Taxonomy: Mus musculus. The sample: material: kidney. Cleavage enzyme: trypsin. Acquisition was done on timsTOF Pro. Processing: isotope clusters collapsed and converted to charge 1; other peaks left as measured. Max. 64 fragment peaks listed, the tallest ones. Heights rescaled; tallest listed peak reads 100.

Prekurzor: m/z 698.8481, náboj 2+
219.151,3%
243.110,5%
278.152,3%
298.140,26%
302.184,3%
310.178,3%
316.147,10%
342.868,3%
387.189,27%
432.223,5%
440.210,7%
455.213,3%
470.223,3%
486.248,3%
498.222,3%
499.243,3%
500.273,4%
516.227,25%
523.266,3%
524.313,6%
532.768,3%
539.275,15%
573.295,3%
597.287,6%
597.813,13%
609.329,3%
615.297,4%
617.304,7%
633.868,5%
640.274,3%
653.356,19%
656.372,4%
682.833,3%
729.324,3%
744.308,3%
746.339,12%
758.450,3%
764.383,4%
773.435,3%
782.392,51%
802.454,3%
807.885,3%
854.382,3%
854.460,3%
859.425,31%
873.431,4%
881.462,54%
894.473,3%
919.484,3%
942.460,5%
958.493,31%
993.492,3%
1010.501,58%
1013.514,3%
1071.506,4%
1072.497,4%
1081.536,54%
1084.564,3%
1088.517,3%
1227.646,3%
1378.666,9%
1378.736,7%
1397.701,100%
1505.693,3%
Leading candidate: DSLAEVEEK(hib)YK, probability 85%; else another sequence or form, probability 15%
PTMs: hydroxyisobutyrylation on K9 | Bonds covered: 8 of 10 | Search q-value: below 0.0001 | Organism: Mus musculus | Order not fixed by the main ion series: D1-S2, Y10-K11
Peak assignments:
310.178 → y2 +YK
524.313 → y3 +K(hib)
653.356 → y4 +E
782.392 → y5 +E
881.462 → y6 +V
1010.501 → y7 +E
1081.536 → y8 +A
597.813 → y9^2 +L
316.147 → b3 +DSL
387.189 → b4 +A
516.227 → b5 +E
615.297 → b6 +V
764.383 → y5-18
432.223 → y6-18^2
993.492 → y7-17
532.768 → y8-17^2
298.140 → b3-18
498.222 → b5-18
597.287 → b6-18